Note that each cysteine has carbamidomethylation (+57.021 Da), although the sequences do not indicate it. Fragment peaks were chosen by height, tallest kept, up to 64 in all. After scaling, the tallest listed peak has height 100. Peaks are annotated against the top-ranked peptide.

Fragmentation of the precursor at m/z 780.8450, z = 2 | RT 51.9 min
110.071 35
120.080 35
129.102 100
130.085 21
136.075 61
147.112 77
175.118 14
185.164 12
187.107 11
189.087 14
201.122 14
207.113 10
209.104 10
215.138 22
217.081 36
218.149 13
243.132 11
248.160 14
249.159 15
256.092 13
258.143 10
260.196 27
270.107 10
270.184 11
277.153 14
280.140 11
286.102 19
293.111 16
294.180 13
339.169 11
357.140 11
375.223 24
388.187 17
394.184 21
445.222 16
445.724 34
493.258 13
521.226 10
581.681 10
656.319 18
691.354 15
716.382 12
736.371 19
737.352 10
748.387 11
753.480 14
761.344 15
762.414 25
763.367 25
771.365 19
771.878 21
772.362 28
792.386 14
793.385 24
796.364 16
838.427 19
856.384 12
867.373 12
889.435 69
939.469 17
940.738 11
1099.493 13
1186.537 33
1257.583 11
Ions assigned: 120.080 -> Imm-F; 129.102 -> y1-H2O; 130.085 -> y1-NH3; 147.112 -> y1; 189.087 -> a2; 217.081 -> b2; 248.160 -> y2; 286.102 -> b3-H2O; 357.140 -> b4-H2O; 691.354 -> y6; 838.427 -> y7; 939.469 -> y8; 1099.493 -> y9; 1186.537 -> y10; 1257.583 -> y11
ID: TDSASCTFDSQLTK
Match probability: 0.99
Elemental formula: C63H101N17O27S | Monoisotopic mass: 1559.6774 Da | Share of listed intensity explained: 33% | Cleavages seen: 9 of 13 | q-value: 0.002 | Termini: one end was not made by the enzyme | Stretches of unproven order: T1-D2, D9-L12

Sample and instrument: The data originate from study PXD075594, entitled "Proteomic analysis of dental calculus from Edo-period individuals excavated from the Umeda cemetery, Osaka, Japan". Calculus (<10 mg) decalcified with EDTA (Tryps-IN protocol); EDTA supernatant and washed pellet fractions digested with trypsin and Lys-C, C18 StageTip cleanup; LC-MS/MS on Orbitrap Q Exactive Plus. The sample: organism: Homo sapiens; material: dental calculus (archaeological). Digestion of the proteins employed trypsin. Instrument and fragmentation method: Q Exactive Plus, HCD.